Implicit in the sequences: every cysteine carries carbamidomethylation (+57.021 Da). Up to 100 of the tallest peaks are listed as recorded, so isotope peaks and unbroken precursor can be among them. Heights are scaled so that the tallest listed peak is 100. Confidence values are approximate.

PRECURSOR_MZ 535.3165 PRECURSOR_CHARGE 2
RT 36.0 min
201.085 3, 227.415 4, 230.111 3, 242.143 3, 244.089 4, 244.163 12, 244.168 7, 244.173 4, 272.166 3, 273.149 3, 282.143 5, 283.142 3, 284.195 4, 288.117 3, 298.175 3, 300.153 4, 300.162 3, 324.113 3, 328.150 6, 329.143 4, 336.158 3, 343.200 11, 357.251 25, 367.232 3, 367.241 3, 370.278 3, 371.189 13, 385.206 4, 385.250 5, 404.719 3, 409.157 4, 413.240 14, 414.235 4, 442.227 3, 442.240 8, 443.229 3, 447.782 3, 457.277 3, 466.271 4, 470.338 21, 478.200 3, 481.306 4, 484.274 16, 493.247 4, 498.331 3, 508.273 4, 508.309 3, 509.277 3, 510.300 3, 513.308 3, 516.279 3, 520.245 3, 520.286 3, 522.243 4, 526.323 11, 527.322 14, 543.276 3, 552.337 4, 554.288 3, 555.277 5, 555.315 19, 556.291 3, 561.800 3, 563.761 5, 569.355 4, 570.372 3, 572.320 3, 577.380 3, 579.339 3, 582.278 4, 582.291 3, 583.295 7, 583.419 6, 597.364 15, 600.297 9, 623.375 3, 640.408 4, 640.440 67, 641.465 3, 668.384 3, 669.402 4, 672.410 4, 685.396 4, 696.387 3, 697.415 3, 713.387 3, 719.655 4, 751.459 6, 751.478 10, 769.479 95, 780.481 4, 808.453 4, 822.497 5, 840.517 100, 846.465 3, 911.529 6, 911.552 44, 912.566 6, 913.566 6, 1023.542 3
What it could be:
1. GTAAEGLILPK (confidence 99%)
Molecular formula: C48H84N12O15 | Mass error: +0.5 ppm | Intensity explained: 57% | Organism: Chryseobacterium nematophagum | Neutral mass: 1068.618 Da | Order not fixed by the main ion series: G1-T2, P10-K11
Labelled peaks:
y2	244.163
y3	357.251
y4	470.338
y5	583.419
y6	640.440
y7	769.479
y7²⁺	385.250
y8	840.517
y9	911.552
b3	230.111
b7	600.297
b8	713.387
y7-H2O	751.478
y8-H2O	822.497
b4-H2O	283.142
b7-H2O	582.291
b9-H2O	808.453
int. EGL-H2O	282.143
int. GLI	284.195
int. EGL	300.153
int. AAEG	329.143
int. AEGL	371.189
int. EGLI	413.240

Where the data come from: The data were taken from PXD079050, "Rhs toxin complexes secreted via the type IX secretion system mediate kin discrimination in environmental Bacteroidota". Organism of origin: Chryseobacterium nematophagum. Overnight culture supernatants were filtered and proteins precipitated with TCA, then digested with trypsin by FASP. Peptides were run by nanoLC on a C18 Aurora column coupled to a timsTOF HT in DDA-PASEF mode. The sample: material: culture supernatant (secreted proteins); genotype: wild type; time: overnight culture; extract: TCA precipitation. Proteins were proteolysed with trypsin. Data were collected on timsTOF HT.